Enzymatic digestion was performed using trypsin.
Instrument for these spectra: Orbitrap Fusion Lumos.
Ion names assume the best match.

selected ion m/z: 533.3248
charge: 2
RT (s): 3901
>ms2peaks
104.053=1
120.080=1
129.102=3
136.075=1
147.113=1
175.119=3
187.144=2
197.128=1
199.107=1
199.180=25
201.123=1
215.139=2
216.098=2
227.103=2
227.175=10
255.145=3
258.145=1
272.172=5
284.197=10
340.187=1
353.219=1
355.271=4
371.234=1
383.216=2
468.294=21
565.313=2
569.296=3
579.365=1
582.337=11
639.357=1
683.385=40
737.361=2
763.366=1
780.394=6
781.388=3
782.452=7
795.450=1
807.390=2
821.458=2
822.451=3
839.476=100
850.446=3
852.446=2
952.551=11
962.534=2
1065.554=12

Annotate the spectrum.
y8 = 839.476, y6 = 683.385, a2 = 199.180, y4 = 468.294, y9 = 952.551, y5 = 582.337, b2 = 227.175, b3 = 284.197, y7 = 782.452, y2 = 272.172, y2-17 = 255.145, y8-17 = 822.451, y1 = 175.119, y8-18 = 821.458, y5-17 = 565.313, y7-17(2+) = 383.216, int(TN) = 216.098, int(GVT) = 258.145, int(PV) = 197.128, int(VT) = 201.123

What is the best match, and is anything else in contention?
LLGVTNPVPR (prob. 0.99)

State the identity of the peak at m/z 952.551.
m/z 952.551 is due to y9, that is, the last 9 residues (LGVTNPVPR), charge 1+.

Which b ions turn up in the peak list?
b2 and b3.

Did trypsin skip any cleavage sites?
No, none.